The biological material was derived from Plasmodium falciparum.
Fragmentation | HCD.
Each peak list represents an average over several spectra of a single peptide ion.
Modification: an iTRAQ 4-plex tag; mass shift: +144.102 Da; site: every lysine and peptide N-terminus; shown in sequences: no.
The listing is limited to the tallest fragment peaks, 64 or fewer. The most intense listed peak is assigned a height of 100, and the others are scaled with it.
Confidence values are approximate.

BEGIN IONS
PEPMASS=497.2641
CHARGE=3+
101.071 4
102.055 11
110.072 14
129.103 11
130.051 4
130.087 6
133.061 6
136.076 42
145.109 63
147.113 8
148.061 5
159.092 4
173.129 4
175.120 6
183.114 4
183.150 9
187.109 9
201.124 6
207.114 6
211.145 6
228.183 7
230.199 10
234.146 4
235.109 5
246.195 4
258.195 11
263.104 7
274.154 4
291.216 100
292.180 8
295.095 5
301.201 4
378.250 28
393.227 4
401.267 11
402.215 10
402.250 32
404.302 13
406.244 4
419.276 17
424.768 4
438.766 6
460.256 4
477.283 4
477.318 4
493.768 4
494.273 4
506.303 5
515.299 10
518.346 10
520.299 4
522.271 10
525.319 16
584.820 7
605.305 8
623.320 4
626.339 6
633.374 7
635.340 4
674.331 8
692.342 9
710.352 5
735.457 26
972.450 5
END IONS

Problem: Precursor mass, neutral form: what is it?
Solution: 1488.770 Da, which is the difference m/z − 1.00728 multiplied by 3.

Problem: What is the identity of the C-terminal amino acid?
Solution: Lysine, written K.

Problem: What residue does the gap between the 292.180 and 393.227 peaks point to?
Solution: It works out to 101.047, which fits threonine (T) (residue mass 101.048).

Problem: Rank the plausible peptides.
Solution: FTETSFDVQK [99%]

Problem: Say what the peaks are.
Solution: 101.071: Q immonium | 102.055: E immonium | 145.109: cleaved tag | 291.216: y1 | 292.180: b1 | 393.227: b2 | 401.267: y2-H2O | 402.250: y2-NH3 | 419.276: y2 | 494.273: a3 | 518.346: y3 | 522.271: b3 | 605.305: b4-H2O | 623.320: b4 | 633.374: y4 | 692.342: b5-H2O | 710.352: b5 | 972.450: b7

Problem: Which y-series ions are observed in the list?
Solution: y1, y2, y3 and y4.

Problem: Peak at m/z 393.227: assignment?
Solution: Assignment for m/z 393.227: b2, i.e. the first 2 residues (FT), charge 1+.

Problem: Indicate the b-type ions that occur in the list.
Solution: b1, b2, b3, b4, b5 and b7.